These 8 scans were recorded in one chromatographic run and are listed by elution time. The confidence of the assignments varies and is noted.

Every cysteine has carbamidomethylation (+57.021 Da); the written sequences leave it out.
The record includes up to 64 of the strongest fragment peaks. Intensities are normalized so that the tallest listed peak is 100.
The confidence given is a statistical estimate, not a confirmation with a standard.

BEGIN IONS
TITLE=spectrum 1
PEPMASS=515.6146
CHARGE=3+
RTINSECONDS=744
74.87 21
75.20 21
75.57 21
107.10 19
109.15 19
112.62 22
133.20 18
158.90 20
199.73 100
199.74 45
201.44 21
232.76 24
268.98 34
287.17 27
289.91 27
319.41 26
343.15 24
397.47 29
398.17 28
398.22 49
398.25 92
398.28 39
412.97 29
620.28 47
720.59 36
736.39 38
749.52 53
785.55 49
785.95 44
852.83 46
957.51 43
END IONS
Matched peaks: no ion series assigned
Best candidate: no confident match
Observed mass: 1543.822 Da

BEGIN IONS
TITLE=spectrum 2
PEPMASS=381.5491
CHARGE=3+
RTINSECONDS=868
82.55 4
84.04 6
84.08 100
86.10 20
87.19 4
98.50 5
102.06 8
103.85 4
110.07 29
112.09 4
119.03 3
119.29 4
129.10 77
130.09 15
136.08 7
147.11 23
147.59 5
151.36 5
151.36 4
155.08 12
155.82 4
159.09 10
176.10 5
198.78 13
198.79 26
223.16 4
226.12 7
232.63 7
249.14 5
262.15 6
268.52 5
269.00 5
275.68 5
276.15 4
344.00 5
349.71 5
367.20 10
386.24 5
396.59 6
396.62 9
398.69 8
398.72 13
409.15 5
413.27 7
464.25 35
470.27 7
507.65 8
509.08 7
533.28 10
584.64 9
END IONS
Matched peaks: {"147.11": "y1 +K", "367.20": "y3 +GY", "464.25": "y4 +P", "232.63": "y4^2", "129.10": "y1-H2O", "130.09": "y1-NH3", "249.14": "b2-NH3", "84.08": "imm. K-NH3", "110.07": "imm. H", "136.08": "imm. Y"}
Best candidate: KHADKVPGYK, probability 0.60
Observed mass: 1141.625 Da

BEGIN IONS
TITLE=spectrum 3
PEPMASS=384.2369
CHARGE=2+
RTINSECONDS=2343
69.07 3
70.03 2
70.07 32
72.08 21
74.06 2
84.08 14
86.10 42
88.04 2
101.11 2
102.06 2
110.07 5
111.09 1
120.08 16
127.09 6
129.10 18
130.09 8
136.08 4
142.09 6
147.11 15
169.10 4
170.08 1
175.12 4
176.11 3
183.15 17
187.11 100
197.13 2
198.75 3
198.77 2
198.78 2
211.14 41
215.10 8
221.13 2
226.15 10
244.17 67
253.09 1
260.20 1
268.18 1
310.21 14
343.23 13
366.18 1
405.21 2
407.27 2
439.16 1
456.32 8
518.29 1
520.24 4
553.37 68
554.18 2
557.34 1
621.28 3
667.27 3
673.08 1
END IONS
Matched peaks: {"147.11": "y1 +K", "244.17": "y2 +P", "343.23": "y3 +V", "456.32": "y4 +L", "553.37": "y5 +P", "215.10": "b2 +DV", "129.10": "y1-H2O", "130.09": "y1-NH3", "226.15": "y2-H2O", "88.04": "a1", "187.11": "a2", "183.15": "int. PL-CO", "197.13": "int. VP", "211.14": "int. PL", "310.21": "int. VPL", "407.27": "int. PLVP", "70.07": "imm. P", "72.08": "imm. V", "84.08": "imm. K-NH3", "86.10": "imm. L/I", "101.11": "imm. K"}
Best candidate: DVPLVPK, probability 0.90
Mods: none | Chemical formula: C36H62N8O10 | Observed mass: 766.459 Da | Residues the ladder does not order: D1-V2

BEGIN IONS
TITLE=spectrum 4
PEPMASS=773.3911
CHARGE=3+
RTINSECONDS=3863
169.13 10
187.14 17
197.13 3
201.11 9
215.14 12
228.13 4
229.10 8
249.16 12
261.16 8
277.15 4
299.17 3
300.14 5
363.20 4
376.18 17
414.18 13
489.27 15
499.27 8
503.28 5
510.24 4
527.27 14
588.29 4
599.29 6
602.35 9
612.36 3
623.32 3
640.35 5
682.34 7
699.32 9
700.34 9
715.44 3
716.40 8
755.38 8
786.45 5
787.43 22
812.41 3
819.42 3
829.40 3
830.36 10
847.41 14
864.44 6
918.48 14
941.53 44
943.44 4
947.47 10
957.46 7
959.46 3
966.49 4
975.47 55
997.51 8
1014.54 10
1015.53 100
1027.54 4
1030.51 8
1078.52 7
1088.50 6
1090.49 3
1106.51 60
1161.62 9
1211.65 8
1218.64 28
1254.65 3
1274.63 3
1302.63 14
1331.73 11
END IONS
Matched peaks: no ion series assigned
Best candidate: unknown
Observed mass: 2317.151 Da
Some peaks fit a peptide that may have been co-isolated: TLIGGYPELVNELK/2 at m/z 773.43, with b2 215.14, y4 503.28, y5 602.35, y6 715.44, y8 941.53, y10 1161.62, y11 1218.64, y12 1331.73

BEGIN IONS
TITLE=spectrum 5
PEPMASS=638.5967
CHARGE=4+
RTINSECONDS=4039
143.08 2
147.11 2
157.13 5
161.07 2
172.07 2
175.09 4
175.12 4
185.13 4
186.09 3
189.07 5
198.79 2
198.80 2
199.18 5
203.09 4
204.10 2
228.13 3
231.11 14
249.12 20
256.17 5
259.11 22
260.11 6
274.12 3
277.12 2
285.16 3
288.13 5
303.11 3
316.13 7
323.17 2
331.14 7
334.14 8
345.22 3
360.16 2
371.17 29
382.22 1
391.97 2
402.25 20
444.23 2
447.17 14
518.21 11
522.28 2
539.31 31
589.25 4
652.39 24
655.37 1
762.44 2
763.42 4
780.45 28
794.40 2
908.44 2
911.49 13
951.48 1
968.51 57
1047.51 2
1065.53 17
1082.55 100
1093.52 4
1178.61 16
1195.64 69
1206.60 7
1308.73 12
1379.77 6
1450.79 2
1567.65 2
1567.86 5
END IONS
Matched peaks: no ion series assigned
Best candidate: no reliable match
Observed mass: 2550.358 Da
Some peaks fit a peptide that may have been co-isolated: EFGMAAIINGMQLHGGLR/3 at m/z 639.00, with y1 175.12, b2 277.12, b3 334.14, y3 345.22, y4 402.25, y5 539.31, y6 652.39, y7 780.45, y8 911.49, y9 968.51, y10 1082.55, y11 1195.64, y12 1308.73, y14 1450.79

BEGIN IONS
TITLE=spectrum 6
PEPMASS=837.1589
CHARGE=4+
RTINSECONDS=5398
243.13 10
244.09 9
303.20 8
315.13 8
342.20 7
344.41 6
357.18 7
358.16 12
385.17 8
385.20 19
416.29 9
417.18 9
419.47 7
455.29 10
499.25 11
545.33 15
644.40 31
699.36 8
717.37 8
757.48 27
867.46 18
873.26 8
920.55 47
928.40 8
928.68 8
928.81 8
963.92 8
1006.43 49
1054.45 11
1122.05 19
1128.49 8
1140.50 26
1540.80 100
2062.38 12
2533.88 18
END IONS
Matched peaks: no ion series assigned
Best candidate: unknown
Observed mass: 3344.606 Da

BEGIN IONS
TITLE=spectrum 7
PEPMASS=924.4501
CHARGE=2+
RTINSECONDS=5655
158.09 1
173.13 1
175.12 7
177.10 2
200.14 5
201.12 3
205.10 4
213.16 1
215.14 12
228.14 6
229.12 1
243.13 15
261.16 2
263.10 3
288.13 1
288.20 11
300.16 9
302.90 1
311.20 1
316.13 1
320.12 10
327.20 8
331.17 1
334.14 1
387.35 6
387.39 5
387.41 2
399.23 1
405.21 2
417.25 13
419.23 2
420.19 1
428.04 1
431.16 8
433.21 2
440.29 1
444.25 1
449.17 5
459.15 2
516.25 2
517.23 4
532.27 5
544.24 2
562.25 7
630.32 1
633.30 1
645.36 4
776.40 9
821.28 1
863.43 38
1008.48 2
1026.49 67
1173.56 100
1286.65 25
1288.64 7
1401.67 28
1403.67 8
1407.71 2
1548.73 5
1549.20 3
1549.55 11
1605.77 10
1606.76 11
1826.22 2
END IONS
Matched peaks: {"175.12": "y1 +R", "288.20": "y2 +I", "417.25": "y3 +E", "532.27": "y4 +D", "645.36": "y5 +L", "776.40": "y6 +M", "863.43": "y7 +S", "1026.49": "y8 +Y", "1173.56": "y9 +F", "1286.65": "y10 +I", "1401.67": "y11 +D", "1548.73": "y12 +F", "1605.77": "y13 +G", "243.13": "b2 +LE", "300.16": "b3 +G", "562.25": "b5 +FD", "158.09": "y1-NH3", "399.23": "y3-H2O", "1008.48": "y8-H2O", "544.24": "b5-H2O", "215.14": "a2", "177.10": "int. GF-CO", "201.12": "int. DI-CO", "205.10": "int. GF", "229.12": "int. DI", "261.16": "int. IF", "263.10": "int. FD", "316.13": "int. EGF-H2O", "320.12": "int. GFD", "334.14": "int. EGF", "433.21": "int. GFDI", "449.17": "int. EGFD", "1606.76": "y13+i"}
Best candidate: LEGFDIFYSMLDEIR, probability 0.99
Mods: none | Chemical formula: C85H126N18O26S | Observed mass: 1846.886 Da | Residues the ladder does not order: L1-E2

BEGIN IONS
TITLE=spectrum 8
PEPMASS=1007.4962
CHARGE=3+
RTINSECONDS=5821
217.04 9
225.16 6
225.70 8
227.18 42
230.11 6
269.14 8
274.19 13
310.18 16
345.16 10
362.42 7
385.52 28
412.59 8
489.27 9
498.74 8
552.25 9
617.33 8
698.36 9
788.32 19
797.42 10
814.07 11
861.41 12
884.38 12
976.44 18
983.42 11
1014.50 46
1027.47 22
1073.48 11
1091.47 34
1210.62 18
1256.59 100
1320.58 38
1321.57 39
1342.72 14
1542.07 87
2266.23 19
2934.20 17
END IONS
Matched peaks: no ion series assigned
Best candidate: none found
Observed mass: 3019.467 Da

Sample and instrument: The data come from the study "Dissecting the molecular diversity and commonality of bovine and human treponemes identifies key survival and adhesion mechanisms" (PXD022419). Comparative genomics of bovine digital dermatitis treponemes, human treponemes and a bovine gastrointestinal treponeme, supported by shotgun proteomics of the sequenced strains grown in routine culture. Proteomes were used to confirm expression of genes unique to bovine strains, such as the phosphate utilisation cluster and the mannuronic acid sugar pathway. The sample: organism: Treponema phagedenis; material: cell pellet. Proteins were cut into peptides with trypsin. The instrument was Q Exactive.